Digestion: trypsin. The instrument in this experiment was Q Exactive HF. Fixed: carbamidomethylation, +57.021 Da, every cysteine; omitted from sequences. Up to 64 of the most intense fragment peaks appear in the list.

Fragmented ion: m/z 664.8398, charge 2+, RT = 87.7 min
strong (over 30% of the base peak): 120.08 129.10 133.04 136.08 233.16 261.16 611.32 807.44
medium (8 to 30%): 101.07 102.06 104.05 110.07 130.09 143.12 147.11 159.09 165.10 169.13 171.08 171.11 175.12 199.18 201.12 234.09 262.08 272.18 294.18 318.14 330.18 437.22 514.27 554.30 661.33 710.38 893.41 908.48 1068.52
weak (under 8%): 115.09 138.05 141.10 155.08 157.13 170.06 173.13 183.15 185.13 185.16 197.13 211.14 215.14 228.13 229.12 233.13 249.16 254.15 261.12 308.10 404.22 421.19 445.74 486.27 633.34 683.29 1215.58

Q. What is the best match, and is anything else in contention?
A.
  IFCTPVGPYFK - 0.99

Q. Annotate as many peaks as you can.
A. 120.08 (immonium F); 129.10 (y1-H2O); 130.09 (y1-NH3); 133.04 (immonium C(cam)); 136.08 (immonium Y); 147.11 (y1); 155.08 (int(GP)); 169.13 (int(PV-CO)); 197.13 (int(PV)); 233.13 (int(PY-CO)); 233.16 (a2); 234.09 (int(CT-CO)); 254.15 (int(PVG)); 261.12 (int(PY)); 261.16 (b2); 262.08 (int(CT)); 294.18 (y2); 308.10 (int(FC)); 318.14 (int(GPY)); 404.22 (y7 2+); 421.19 (b3); 445.74 (y8-H2O 2+); 514.27 (int(PVGPY)); 554.30 (y4); 611.32 (y5); 661.33 (int(PVGPYF)); 710.38 (y6); 807.44 (y7); 908.48 (y8); 1068.52 (y9); 1215.58 (y10)

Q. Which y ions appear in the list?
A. y1, y2, y4, y5, y6, y7, y8, y9 and y10.